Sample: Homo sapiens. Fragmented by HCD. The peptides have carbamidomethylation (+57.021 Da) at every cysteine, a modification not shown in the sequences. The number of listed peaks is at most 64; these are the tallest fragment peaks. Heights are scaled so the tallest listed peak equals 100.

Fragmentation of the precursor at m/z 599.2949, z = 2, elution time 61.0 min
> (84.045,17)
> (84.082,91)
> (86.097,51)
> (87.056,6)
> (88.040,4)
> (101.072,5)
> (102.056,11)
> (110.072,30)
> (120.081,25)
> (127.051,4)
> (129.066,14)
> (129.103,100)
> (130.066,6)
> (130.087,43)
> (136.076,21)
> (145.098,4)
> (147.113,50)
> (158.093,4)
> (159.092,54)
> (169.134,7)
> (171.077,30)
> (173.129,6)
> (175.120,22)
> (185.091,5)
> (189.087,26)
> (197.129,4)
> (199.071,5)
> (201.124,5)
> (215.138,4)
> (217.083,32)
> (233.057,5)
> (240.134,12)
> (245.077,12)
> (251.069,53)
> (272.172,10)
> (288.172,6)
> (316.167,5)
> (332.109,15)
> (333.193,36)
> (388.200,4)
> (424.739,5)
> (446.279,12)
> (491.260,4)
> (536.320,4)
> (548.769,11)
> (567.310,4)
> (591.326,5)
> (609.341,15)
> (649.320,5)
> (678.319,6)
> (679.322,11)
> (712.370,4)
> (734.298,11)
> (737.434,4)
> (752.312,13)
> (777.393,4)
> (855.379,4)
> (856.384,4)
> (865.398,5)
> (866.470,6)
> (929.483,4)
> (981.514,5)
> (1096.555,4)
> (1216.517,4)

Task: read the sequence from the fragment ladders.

Precursor: m/z 599.2949; charge: 2+; neutral mass: 1196.575 Da.

With water plus a proton (19.018) as the starting point, the y ladder from the C-terminus reads:
y1 147.113: +128.095 = K
y2 333.193: +186.080 = W
y3 446.279: +113.086 = L/I
y4 609.341: +163.062 = Y
y5 737.434: +128.093 = K
y6 866.470: +129.036 = E
y7 981.514: +115.044 = D
Delta mass, final y ion to intact peptide (MH+): 216.07 = a gap, perhaps D + T, or E + S

b-ion series, N-terminus onward, starting at 1.007 (a proton):
b2 217.083: +216.076 = a gap, perhaps D + T, or E + S
b3 332.109: +115.026 = D
b 752.312: +420.203 = a gap that this step does not resolve
b 865.398: +113.086 = L/I
Remainder from the last b ion to MH+ minus water: 314.17 = a gap, perhaps K + W

That gives [gap 216.076]DEKYLWK; these steps do not settle the rest. Each L may be isoleucine.

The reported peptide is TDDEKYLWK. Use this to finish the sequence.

216.076 = TD (calculated 216.075)
The whole peptide comes to 1196.571 Da, against 1196.575 measured.

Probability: 99%
Identified fragments: imm(E-H2O) (84.045); imm(K-NH3) (84.082); imm(L/I) (86.097); imm(D) (88.040); imm(E) (102.056); y1-H2O (129.103); y1-NH3 (130.087); imm(Y) (136.076); y1 (147.113); imm(W) (159.092); a2 (189.087); b2-H2O (199.071); b2 (217.083); internal DE (245.077); y2-NH3 (316.167); b3 (332.109); y2 (333.193); y6-H2O++ (424.739); y3 (446.279); y7++ (491.260); y8++ (548.769); y4-H2O (591.326); y4 (609.341); b6-H2O (734.298); y5 (737.434); b6 (752.312); b7 (865.398); y6 (866.470); y7 (981.514)